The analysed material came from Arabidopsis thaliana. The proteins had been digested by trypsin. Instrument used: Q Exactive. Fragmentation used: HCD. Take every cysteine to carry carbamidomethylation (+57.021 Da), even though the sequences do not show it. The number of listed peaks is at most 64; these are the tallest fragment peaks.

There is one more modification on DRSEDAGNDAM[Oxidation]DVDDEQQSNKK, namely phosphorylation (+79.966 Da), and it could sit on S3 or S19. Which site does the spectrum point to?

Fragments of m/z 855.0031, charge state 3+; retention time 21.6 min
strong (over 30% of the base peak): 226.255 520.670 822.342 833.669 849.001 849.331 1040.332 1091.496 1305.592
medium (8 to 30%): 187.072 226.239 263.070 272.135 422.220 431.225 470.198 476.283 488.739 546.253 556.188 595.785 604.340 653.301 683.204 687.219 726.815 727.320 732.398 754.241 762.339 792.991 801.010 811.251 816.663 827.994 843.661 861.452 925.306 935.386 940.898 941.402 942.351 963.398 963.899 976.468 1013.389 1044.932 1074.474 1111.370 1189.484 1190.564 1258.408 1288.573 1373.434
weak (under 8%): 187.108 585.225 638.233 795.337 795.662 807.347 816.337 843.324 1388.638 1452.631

The answer is S3, corresponding to DRS[Phospho]EDAGNDAM[Oxidation]DVDDEQQSNKK. For b9 at 1040.332, y9 at 1091.496 and y11 at 1305.592, S3 gives a match and placement on S19 gives none.

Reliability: very strong, 99%
Fragment matches: 833.669 [parent-CH4SO+++] | 822.342 [parent-H3PO4+++] | 849.331 [parent-NH3+++] | 1091.496 [y9] | 849.001 [parent-H2O+++] | 1040.332 [b9] | 1305.592 [y11] | 520.670 [b9++] | 683.204 [b5] | 1111.370 [b10] | 595.785 [y10++] | 754.241 [b6] | 816.663 [y21+++] | 762.339 [y13++] | 488.739 [y8++] | 976.468 [y8] | 476.283 [y4] | 925.306 [b8] | 941.402 [y17++ isotope] | 431.225 [y7++] | 1190.564 [y10] | 604.340 [y5] | 942.351 [b9-H3PO4] | 687.219 [b12++] | 556.188 [b10++] | 727.320 [y12++ isotope] | 1373.434 [b12] | 653.301 [y11++] | 940.898 [y17++] | 726.815 [y12++] | 263.070 [int. M[Oxidation]D] | 1074.474 [y9-NH3] | 732.398 [y6] | 1013.389 [b10-H3PO4] | 546.253 [y9++] | 272.135 [b2] | 187.072 [int. DA] | 470.198 [b4-H3PO4] | 422.220 [y7-H2O++] | 1258.408 [b11] | 1288.573 [y11-NH3] | 585.225 [b5-H3PO4] | 1388.638 [y12-CH4SO] | 638.233 [b12-H3PO4++] | 1452.631 [y12]